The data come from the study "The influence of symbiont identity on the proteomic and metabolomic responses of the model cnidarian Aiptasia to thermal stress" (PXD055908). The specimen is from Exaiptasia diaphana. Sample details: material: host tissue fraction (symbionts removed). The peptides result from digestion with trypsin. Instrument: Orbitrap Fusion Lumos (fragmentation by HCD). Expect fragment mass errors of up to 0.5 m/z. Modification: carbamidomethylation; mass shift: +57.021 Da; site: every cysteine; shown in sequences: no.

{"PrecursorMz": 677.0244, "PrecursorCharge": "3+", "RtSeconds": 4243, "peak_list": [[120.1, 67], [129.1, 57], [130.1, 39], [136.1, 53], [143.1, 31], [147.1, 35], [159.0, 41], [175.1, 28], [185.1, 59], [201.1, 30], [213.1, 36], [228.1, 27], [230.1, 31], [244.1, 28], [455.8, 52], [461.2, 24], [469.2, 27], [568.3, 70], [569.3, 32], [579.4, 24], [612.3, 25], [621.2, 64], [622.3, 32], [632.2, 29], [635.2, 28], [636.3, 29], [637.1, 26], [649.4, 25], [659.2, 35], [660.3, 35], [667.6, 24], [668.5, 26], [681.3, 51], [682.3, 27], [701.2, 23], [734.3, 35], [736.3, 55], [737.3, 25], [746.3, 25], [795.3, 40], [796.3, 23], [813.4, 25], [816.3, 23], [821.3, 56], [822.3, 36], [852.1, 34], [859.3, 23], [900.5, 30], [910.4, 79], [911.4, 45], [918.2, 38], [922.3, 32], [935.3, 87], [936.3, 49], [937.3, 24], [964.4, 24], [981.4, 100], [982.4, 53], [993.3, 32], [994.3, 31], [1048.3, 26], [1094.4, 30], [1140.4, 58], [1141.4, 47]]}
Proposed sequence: VRVNVLNDALNSICNAEK, high, 99%
PTMs: only the fixed ones
Chemical formula: C84H145N27O29S
Theoretical neutral mass: 2028.0422 Da
Precursor mass error: +4.5 ppm
Intensity explained: 45%
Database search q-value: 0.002
Measured neutral mass: 2028.051 Da
Order not shown by the fragments: V1-N4, N15-E17
Assignments: y1 (147.1) | y4 (461.2) | y5 (621.2) | y6 (734.3) | y7 (821.3) | y8 (935.3) | y9 (1048.3) | b4 (469.2) | b5 (568.3) | b6 (681.3) | b7 (795.3) | b8 (910.4) | b8++ (455.8) | b9 (981.4) | b10 (1094.4) | a2 (228.1) | b5 iso1 (569.3) | y5 iso1 (622.3) | b6 iso1 (682.3) | b7 iso1 (796.3) | y7 iso1 (822.3) | b8 iso1 (911.4) | y8 iso1 (936.3) | b9 iso1 (982.4)